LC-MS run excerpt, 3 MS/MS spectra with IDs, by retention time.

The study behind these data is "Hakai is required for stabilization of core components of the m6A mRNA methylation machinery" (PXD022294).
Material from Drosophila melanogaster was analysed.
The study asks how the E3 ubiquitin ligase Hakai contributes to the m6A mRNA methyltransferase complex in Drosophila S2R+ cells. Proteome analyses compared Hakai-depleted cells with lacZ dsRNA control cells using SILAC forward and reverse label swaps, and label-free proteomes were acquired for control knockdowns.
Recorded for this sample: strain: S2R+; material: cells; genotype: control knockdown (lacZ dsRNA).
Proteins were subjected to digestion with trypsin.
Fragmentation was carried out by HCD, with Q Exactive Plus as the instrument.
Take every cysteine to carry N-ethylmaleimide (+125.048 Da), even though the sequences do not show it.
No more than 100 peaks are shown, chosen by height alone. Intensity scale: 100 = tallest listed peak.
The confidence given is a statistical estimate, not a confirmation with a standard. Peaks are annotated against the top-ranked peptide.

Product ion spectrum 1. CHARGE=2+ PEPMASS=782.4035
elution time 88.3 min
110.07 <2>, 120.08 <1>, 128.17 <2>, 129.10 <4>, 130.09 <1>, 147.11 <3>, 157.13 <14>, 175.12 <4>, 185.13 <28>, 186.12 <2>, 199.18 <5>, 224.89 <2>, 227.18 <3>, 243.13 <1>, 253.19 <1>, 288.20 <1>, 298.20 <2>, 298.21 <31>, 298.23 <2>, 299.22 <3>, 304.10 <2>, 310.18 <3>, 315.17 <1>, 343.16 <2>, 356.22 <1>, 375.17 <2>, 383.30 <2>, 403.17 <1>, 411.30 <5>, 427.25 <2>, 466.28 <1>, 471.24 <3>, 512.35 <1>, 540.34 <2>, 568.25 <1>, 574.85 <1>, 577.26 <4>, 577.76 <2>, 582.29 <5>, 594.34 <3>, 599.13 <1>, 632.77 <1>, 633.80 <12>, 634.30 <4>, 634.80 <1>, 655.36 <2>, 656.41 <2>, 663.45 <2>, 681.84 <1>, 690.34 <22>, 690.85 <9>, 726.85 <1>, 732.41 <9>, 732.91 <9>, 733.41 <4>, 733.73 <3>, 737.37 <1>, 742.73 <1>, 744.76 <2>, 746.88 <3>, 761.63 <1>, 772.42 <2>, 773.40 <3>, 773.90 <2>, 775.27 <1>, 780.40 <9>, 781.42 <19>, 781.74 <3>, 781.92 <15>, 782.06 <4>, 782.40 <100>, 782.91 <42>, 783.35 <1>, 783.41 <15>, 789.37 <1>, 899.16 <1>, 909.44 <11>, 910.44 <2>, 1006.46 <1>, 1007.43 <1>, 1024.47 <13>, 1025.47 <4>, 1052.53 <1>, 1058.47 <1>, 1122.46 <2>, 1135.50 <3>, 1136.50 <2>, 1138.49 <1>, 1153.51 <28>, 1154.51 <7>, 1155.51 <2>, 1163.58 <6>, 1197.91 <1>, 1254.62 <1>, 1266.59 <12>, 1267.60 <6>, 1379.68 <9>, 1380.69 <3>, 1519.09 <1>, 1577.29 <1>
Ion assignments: y1+ = 147.11 | y2+ = 310.18 | y3+ = 466.28 | y4+ = 594.34 | y6+ = 780.40 | y7+ = 909.44 | y8+ = 1024.47 | y9+ = 1153.51 | y9++ = 577.26 | y10+ = 1266.59 | y10++ = 633.80 | y11+ = 1379.68 | y11++ = 690.34 | y12++ = 746.88 | b2+ = 185.13 | b3+ = 298.21 | b4+ = 411.30 | b5+ = 540.34 | b6+ = 655.36 | y1-H2O+ = 129.10 | y1-NH3+ = 130.09 | y8-H2O+ = 1006.46 | y9-H2O+ = 1135.50 | y9-H2O++ = 568.25 | a2+ = 157.13 | a4+ = 383.30 | a5+ = 512.35 | prec-H2O++ = 773.40 | prec++ = 782.40 | internal-IL-CO = 199.18 | internal-IL = 227.18 | internal-IE = 243.13 | internal-LIE = 356.22 | internal-LIED = 471.24 | b3+ M+1 = 299.22 | y9++ M+1 = 577.76 | y10++ M+1 = 634.30 | y10++ M+2 = 634.80 | y11++ M+1 = 690.85 | prec++ M+1 = 782.91 | prec++ M+2 = 783.41 | y7+ M+1 = 910.44 | y8+ M+1 = 1025.47 | y9-H2O+ M+1 = 1136.50 | y9+ M+1 = 1154.51 | y9+ M+2 = 1155.51 | y10+ M+1 = 1267.60 | y11+ M+1 = 1380.69
Potential peptides:
* AILIEDEGEQRYK (confidence 99%)
Modifications: none; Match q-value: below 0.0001

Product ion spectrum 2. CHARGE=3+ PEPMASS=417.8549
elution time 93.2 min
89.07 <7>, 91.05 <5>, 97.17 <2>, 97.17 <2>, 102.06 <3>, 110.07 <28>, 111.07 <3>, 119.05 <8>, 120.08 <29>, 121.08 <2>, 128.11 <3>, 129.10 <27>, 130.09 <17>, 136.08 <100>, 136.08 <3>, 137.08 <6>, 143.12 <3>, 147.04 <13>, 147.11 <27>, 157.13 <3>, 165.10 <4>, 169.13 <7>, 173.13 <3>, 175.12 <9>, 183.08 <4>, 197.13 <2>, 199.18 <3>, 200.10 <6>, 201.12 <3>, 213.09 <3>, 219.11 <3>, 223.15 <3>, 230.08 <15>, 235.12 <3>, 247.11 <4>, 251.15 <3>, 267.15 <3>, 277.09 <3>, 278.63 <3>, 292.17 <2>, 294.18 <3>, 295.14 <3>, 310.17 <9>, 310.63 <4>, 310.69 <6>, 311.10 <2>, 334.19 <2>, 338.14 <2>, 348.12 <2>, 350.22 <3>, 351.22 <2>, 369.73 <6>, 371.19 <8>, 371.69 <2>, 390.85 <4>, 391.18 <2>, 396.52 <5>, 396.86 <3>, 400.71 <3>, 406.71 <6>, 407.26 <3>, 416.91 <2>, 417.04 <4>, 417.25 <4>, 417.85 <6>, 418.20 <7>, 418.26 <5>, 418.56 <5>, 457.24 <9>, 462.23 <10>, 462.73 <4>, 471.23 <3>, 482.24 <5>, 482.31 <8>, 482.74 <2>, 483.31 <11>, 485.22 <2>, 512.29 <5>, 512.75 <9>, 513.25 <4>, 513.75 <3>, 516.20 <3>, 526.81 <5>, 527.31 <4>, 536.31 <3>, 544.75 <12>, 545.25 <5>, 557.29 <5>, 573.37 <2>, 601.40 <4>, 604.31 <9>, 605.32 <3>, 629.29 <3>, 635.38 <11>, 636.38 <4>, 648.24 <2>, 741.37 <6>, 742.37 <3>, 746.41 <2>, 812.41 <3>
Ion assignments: y1+ = 147.11 | y2+ = 310.17 | y3+ = 457.24 | y4+ = 604.31 | y5+ = 741.37 | y5++ = 371.19 | y6+ = 812.41 | y6++ = 406.71 | y7++ = 471.23 | y8++ = 544.75 | b2+ = 311.10 | b5+ = 648.24 | y1-H2O+ = 129.10 | y1-NH3+ = 130.09 | y2-H2O+ = 292.17 | y7-H2O++ = 462.23 | y8-CH4SO++ = 512.75 | b2-CH4SO+ = 247.11 | prec-CH4SO+++ = 396.52 | prec+++ = 417.85 | internal-FF-CO = 267.15 | internal-M[Oxidation]E = 277.09 | internal-FF = 295.14 | internal-EAH = 338.14 | internal-M[Oxidation]EA = 348.12 | internal-EAHF = 485.22 | imm E = 102.06 | imm H = 110.07 | imm F = 120.08 | imm Y = 136.08 | imm H M+1 = 111.07 | imm F M+1 = 121.08 | imm Y M+1 = 137.08 | y5++ M+1 = 371.69 | prec-CH4SO+++ M+1 = 396.86 | y7-H2O++ M+1 = 462.73 | y8-CH4SO++ M+1 = 513.25 | y8-CH4SO++ M+2 = 513.75 | y8++ M+1 = 545.25 | y4+ M+1 = 605.32 | y5+ M+1 = 742.37
Potential peptides:
* YM[Oxidation]EAHFFYK (confidence 99%)
Modifications: oxidation on M2; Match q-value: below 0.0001

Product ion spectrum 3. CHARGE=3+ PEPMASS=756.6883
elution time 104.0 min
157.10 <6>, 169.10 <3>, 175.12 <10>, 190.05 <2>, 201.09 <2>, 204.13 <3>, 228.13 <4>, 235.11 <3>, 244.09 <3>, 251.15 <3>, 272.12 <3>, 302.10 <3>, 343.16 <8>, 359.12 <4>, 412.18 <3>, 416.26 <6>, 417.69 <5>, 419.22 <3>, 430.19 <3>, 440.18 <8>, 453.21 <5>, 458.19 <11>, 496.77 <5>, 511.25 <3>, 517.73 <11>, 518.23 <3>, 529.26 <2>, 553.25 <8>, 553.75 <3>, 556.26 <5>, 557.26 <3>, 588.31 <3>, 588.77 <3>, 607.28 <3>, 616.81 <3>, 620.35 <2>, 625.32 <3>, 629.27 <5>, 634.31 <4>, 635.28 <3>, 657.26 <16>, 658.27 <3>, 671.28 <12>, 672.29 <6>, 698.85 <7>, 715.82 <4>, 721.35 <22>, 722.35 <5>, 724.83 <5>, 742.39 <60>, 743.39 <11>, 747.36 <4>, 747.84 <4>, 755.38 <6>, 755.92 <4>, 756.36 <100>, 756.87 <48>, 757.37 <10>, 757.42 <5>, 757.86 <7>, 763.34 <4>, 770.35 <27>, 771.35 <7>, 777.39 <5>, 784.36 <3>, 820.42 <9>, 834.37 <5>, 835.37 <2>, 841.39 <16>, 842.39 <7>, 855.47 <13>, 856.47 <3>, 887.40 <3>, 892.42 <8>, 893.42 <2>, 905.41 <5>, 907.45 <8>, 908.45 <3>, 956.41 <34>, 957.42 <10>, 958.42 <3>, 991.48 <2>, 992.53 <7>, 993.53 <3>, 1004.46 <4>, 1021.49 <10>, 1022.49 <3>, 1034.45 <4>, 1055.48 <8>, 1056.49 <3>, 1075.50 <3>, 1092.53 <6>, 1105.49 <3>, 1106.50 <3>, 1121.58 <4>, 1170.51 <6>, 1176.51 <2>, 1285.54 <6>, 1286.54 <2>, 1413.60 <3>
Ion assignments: y2+ = 204.13 | y4+ = 419.22 | y6+ = 634.31 | y7+ = 721.35 | y8+ = 820.42 | y9+ = 907.45 | y10+ = 1021.49 | y10++ = 511.25 | y11+ = 1092.53 | b7+ = 635.28 | b8+ = 763.34 | b9+ = 834.37 | b10+ = 905.41 | b11+ = 1034.45 | b12+ = 1105.49 | y10-NH3+ = 1004.46 | y11-NH3+ = 1075.50 | b10-H2O+ = 887.40 | a7+ = 607.28 | internal-AAE = 272.12 | y7+ M+1 = 722.35 | b9+ M+1 = 835.37 | y9+ M+1 = 908.45 | y10+ M+1 = 1022.49 | b12+ M+1 = 1106.50
Potential peptides:
* FGGSQSAQAAEAAANSVSTNSQGK (confidence 99%)
Modifications: none; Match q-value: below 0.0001
Probably co-isolated: VGADDVDGIDM[Oxidation]AYR, 2+, precursor 756.84. Ions: b2+ = 157.10 | y1+ = 175.12 | b3+ = 228.13 | b4+ = 343.16 | b5+ = 458.19 | y4+ = 556.26 | b6+ = 557.26 | y5+ = 671.28 | b7+ = 672.29 | y6+ = 784.36 | y7+ = 841.39 | b9+ = 842.39 | y8+ = 956.41 | b10+ = 957.42 | y9+ = 1055.48 | y10+ = 1170.51 | y11+ = 1285.54 | y13+ = 1413.60